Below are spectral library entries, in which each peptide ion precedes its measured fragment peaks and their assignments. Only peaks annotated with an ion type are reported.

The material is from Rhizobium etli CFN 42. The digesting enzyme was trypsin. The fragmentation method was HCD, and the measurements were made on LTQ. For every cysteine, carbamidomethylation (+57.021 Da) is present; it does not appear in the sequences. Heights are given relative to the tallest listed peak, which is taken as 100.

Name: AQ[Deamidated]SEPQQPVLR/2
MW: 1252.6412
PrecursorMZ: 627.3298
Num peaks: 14
173.093 16 a2
175.119 28 y1
201.087 24 b2
270.109 13 b3-H2O
288.119 10 b3
354.178 9 int(PQQ)
399.151 8 b4-H2O
410.737 7 y7-NH3^2+
419.252 35 y7^2+
484.325 29 y4
612.385 10 y5
837.496 100 y7
966.538 6 y8
1053.572 22 y9
Estimated confidence: 99%

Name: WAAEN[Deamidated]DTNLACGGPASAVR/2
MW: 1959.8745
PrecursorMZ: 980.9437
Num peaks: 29
159.092 15 imm. W
175.119 25 y1
201.087 7 int(AE)
230.129 19 a2
258.124 43 b2
274.188 7 y2
329.161 25 b3
345.225 10 y3
430.209 7 a4
431.142 6 int(AEN[Deamidated]D)
432.257 19 y4
458.205 9 b4
600.349 19 y6
657.373 13 y7
714.390 48 y8
816.873 3 y16^2+
843.389 3 y17-H2O^2+
852.387 6 y17^2+
874.421 83 y9
945.458 100 y10
1016.427 3 b9
1058.541 34 y11
1172.586 26 y12
1273.634 39 y13
1388.656 17 y14
1486.659 10 y15-NH3
1503.688 47 y15
1632.731 21 y16
1703.771 17 y17
Estimated confidence: 99%

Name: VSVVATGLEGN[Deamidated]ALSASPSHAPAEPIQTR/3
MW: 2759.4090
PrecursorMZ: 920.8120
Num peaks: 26
175.119 37 y1
187.108 16 b2
268.166 67 b3-H2O
286.177 26 b3
339.204 23 int(PIQ)
357.214 16 int(SVVA)
440.250 12 int(PIQT)
614.363 41 y5
866.954 38 y17^2+
867.457 45 y17^2+ isotope
911.497 100 y8
924.469 13 y18^2+
952.980 44 y19^2+
982.532 38 y9
1008.496 14 y20-H2O^2+
1017.500 30 y20^2+
1074.041 14 b23^2+
1094.045 28 y22-NH3^2+
1102.554 48 y22^2+
1119.584 16 y10
1153.078 49 y23^2+
1188.598 40 y24^2+
1206.620 16 y11
1207.615 18 y11 isotope
1303.681 43 y12
1390.706 17 y13
Estimated confidence: 98%

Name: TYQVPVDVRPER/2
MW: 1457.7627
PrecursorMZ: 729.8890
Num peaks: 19
136.076 15 imm. Y
175.119 67 y1
237.124 54 a2
265.118 27 b2
312.153 14 int(PVD)
393.178 94 b3
401.215 29 y3
482.274 12 int(VRPE)
484.270 54 y8^2+
492.246 32 b4
533.805 13 y9^2+
597.834 18 y10^2+
639.358 13 y5-NH3
656.385 99 y5
803.399 12 b7
950.509 66 y8-NH3
967.534 100 y8
1066.607 15 y9
1284.666 20 b11
Estimated confidence: 98%